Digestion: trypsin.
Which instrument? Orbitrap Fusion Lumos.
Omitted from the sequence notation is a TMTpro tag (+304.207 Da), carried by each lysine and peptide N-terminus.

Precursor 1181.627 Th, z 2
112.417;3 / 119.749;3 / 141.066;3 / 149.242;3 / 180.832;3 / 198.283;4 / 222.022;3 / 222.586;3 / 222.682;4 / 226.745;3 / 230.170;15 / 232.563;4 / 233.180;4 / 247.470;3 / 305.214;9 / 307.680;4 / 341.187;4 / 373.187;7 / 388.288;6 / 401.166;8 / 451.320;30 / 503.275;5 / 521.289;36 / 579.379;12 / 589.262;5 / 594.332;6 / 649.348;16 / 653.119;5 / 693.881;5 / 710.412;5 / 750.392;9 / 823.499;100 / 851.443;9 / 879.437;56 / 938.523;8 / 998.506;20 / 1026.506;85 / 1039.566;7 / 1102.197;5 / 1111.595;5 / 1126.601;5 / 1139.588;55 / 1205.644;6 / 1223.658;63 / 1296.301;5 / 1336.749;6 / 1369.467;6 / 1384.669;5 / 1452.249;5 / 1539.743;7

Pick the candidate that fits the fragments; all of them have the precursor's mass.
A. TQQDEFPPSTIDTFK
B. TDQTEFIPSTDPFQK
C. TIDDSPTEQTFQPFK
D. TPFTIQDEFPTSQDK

B, sequence TDQTEFIPSTDPFQK. Matched b and y ion counts: 1 for A, 15 for B, 3 for C and 2 for D.

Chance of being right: 99%
Peak labels:
y1+: 451.320
y2+: 579.379
y4+: 823.499
y5+: 938.523
y6+: 1039.566
y7+: 1126.601
y8+: 1223.658
y9+: 1336.749
b2+: 521.289
b3+: 649.348
b4+: 750.392
b5+: 879.437
b6+: 1026.506
b7+: 1139.588
b11+: 1539.743
y8-H2O+: 1205.644
b2-H2O+: 503.275
a5+: 851.443
a6+: 998.506
a7+: 1111.595
int(PFQ): 373.187
int(PSTD): 401.166
intact tag: 305.214